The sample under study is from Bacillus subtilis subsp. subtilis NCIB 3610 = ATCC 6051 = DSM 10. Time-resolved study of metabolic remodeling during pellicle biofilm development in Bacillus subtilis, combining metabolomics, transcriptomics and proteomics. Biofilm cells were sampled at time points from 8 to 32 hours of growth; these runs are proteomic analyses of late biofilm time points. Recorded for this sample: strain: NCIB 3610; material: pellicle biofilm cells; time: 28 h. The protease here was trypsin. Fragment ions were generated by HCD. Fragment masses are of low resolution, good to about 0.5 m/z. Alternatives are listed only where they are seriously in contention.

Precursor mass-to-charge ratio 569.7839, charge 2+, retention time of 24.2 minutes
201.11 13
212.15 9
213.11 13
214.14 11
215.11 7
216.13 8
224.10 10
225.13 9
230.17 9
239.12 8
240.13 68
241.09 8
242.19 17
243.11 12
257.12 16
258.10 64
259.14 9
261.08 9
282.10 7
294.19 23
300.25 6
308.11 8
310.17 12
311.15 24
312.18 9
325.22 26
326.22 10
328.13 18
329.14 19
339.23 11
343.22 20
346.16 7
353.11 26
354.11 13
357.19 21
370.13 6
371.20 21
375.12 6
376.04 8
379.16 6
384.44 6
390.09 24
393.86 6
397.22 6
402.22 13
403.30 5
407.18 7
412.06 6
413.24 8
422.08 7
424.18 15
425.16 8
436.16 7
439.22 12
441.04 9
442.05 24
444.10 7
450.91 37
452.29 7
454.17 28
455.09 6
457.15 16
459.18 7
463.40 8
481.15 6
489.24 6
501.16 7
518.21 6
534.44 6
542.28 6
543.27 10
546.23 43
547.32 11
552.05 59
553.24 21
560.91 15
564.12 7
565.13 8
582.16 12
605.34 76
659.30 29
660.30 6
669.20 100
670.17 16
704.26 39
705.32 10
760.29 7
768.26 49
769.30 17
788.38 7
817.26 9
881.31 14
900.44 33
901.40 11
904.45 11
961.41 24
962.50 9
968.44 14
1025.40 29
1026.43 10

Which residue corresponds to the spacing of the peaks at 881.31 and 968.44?
Observed 87.13, residue mass 87.03, matched to serine (S).

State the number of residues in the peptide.
Its length is 10 residues.

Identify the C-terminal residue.
It is lysine (K).

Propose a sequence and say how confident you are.
IGSLVSQC[Carbamidomethyl]M[Oxidation]K, probability 0.99

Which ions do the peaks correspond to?
230.17 -> a3 | 240.13 -> b3-H2O | 258.10 -> b3 | 294.19 -> y2 | 343.22 -> a4 | 353.11 -> b4-H2O | 371.20 -> b4 | 436.16 -> y3-H2O | 452.29 -> b5-H2O | 454.17 -> y3 | 455.09 -> y3 isotope | 560.91 -> p-H2O 2+ | 564.12 -> y4-H2O | 565.13 -> y4-NH3 | 582.16 -> y4 | 669.20 -> y5 | 670.17 -> y5 isotope | 768.26 -> y6 | 769.30 -> y6 isotope | 881.31 -> y7 | 968.44 -> y8 | 1025.40 -> y9 | 1026.43 -> y9 isotope

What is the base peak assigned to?
m/z 669.20 is assigned as y5, that is, the last 5 residues (SQCMK), charge 1+.

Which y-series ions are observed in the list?
y2, y3, y4, y5, y6, y7, y8 and y9.